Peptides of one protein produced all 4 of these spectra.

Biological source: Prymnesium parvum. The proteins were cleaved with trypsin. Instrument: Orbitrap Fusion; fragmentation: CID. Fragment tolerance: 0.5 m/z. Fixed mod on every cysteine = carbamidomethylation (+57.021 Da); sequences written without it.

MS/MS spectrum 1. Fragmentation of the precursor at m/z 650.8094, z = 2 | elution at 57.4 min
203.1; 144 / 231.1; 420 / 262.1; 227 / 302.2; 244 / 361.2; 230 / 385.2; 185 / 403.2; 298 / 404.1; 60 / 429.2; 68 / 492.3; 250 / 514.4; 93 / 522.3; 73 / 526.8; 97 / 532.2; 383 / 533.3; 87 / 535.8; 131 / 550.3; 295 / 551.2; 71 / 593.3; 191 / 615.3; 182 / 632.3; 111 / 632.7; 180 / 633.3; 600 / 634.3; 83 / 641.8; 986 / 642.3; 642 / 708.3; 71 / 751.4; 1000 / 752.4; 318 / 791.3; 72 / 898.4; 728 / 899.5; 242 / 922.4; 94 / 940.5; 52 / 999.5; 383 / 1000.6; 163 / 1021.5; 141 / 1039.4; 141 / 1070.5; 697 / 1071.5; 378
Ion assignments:
262.1 → y2+ +SR
361.2 → y3+ +V
492.3 → y4+ +M
593.3 → y5+ +T
751.4 → y7+ +TG
898.4 → y8+ +F
999.5 → y9+ +T
1070.5 → y10+ +A
535.8 → y10++
231.1 → b2+ +TE
302.2 → b3+ +A
403.2 → b4+ +T
550.3 → b5+ +F
708.3 → b7+ +TG
940.5 → b9+ +TM
1039.4 → b10+ +V
632.3 → y6-H2O+
526.8 → y10-H2O++
385.2 → b4-H2O+
532.2 → b5-H2O+
791.3 → b8-H2O+
922.4 → b9-H2O+
1021.5 → b10-H2O+
203.1 → a2+
522.3 → a5+
633.3 → b6-H2O+ or y6-NH3+
641.8 → precursor-H2O++
404.1 → b4+ isotope
533.3 → b5-H2O+ isotope
551.2 → b5+ isotope
752.4 → y7+ isotope
899.5 → y8+ isotope
1000.6 → y9+ isotope
1071.5 → y10+ isotope
Peptide call: TEATFTGTMVSR, 0.99

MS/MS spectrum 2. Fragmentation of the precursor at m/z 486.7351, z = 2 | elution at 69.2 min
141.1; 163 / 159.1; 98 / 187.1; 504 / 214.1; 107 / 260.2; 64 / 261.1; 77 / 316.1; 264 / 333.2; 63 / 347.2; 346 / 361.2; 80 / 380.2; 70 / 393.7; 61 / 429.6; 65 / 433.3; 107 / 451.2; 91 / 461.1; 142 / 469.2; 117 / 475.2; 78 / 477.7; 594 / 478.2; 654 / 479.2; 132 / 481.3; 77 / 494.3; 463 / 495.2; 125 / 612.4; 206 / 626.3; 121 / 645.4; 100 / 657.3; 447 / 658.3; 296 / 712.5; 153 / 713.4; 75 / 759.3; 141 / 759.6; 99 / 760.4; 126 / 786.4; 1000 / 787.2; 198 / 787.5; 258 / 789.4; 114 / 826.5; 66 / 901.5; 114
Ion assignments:
260.2 → y2+ +LK
347.2 → y3+ +S
494.3 → y4+ +F
657.3 → y5+ +Y
786.4 → y6+ +E
393.7 → y6++
901.5 → y7+ +D
187.1 → b2+ +AD
316.1 → b3+ +E
479.2 → b4+ +Y
626.3 → b5+ +F
826.5 → b7+ +SL
461.1 → b4-H2O+
159.1 → a2+
451.2 → y7++ or a4+
478.2 → precursor-H2O++
495.2 → y4+ isotope
787.2 → y6+ isotope
Peptide call: ADEYFSLK, 0.99

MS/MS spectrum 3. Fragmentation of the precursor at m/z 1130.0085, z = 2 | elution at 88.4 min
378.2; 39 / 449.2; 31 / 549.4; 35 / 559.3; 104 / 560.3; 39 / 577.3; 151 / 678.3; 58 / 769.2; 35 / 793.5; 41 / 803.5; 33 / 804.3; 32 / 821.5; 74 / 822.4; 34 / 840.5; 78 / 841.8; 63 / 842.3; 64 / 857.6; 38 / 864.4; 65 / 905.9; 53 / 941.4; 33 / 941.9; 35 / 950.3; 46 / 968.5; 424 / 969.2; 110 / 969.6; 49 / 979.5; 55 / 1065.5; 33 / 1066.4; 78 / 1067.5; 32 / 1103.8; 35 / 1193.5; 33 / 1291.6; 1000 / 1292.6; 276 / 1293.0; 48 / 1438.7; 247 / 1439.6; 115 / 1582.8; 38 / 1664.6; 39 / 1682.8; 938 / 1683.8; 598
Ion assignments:
549.4 → y5+
678.3 → y6+ +E
864.4 → y8+ +AD
979.5 → y9+ +D
1066.4 → y10+ +S
1291.6 → y12+ +PQ
1438.7 → y13+ +F
1682.8 → y15+ +PF
841.8 → y15++
905.9 → y16++ +Q
941.4 → y17++ +A
378.2 → b3+ +TFE
449.2 → b4+ +A
577.3 → b5+ +Q
821.5 → b7+ +PF
968.5 → b8+ +F
1065.5 → b9+ +P
1193.5 → b10+ +Q
559.3 → b5-H2O+
803.5 → b7-H2O+
950.3 → b8-H2O+
822.4 → b7+ isotope
1067.5 → y10+ isotope
1292.6 → y12+ isotope
1439.6 → y13+ isotope
1683.8 → y15+ isotope
Peptide call: TFEAQPFFPQSDADETTTAR, 0.99

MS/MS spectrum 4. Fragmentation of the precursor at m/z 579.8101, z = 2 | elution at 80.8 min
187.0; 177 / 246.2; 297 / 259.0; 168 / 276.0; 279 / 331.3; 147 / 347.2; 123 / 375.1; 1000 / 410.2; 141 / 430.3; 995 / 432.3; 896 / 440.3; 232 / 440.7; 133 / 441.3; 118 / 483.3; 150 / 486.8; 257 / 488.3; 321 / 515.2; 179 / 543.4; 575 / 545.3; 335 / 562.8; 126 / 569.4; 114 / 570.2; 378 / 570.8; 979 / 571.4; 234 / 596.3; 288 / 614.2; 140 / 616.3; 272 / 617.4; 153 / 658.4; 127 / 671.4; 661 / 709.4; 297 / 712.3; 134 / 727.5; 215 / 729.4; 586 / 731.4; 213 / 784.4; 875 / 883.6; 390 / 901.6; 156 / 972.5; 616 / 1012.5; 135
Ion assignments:
246.2 → y2+ +VK
430.3 → y4+ +PS
543.4 → y5+ +L
671.4 → y6+ +Q
784.4 → y7+ +L
883.6 → y8+ +V
276.0 → b2+ +CD
375.1 → b3+ +V
488.3 → b4+ +L
616.3 → b5+ +Q
729.4 → b6+ +L
1012.5 → b9+ +PSV
259.0 → b2-NH3+
712.3 → b6-NH3+
347.2 → a3+
570.8 → precursor-H2O++
Peptide call: CDVLQLPSVK, 0.99

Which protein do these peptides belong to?
Uncharacterized protein (AB1Y20_020885, A0AB34JUU1).

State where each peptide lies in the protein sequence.
TFEAQPFFPQSDADETTTAR (162-181), ADEYFSLK (399-406), CDVLQLPSVK (500-509), TEATFTGTMVSR (833-844).

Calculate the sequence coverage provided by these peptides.
50 of 1169 residues (4%).